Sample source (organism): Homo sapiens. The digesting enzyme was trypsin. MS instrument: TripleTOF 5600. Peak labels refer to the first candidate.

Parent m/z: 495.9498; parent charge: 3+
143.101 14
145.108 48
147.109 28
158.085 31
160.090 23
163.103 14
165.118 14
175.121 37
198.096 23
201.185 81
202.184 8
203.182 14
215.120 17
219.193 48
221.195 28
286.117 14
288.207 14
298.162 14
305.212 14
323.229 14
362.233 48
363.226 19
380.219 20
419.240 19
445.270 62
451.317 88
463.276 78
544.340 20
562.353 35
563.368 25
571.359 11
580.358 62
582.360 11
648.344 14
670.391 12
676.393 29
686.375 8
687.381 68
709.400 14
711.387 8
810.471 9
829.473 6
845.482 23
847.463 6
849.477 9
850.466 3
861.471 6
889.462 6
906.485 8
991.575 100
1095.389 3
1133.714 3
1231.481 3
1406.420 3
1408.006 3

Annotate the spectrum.
451.317 -> y1 +K[+304.2054]; 580.358 -> y2 +E; 709.400 -> y3 +E; 362.233 -> b1 +[+304.2054]-G; 463.276 -> b2 +T; 562.353 -> b3 +V; 676.393 -> b4 +N; 906.485 -> b6 +TE; 445.270 -> b2-H2O; 544.340 -> b3-H2O; 889.462 -> b6-NH3; 305.212 -> tag ion

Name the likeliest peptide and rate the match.
[+304.2054]-GTVNTEEK[+304.2054] (prob. 99%)

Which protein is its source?
RNA-binding protein 25 (RBM25, P49756), residues 727 to 734.

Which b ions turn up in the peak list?
b1, b2, b3, b4 and b6.

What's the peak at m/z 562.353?
Assignment for m/z 562.353: b3, i.e. the first 3 residues (GTV), charge 1+.

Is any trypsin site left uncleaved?
None were missed.